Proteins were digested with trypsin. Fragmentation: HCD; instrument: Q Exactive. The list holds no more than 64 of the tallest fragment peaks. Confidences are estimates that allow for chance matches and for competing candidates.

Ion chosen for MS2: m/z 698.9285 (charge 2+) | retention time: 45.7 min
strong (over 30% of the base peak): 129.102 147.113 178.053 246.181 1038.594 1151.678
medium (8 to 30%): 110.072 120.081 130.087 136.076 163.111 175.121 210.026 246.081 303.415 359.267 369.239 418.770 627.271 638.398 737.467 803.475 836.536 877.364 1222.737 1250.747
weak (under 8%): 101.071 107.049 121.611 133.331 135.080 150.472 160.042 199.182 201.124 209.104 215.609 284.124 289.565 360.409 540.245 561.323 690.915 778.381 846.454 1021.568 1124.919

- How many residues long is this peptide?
  A total of 13 residues.

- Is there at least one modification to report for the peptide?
  No.

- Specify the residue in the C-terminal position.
  It is lysine (K).

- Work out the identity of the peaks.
  y1+ 147.113 | y2+ 246.181 | y3+ 359.267 | y5+ 561.323 | b6+ 638.398 | b7+ 737.467 | b7++ 369.239 | b8+ 836.536 | b8++ 418.770 | b10+ 1038.594 | b11+ 1151.678 | b12+ 1250.747 | y1-H2O+ 129.102 | y1-NH3+ 130.087 | y12-H2O+ 1222.737 | b10-NH3+ 1021.568

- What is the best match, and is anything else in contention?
  RVPVSVVVSDIVK (0.99)

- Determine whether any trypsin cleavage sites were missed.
  It contains 1, located after R1.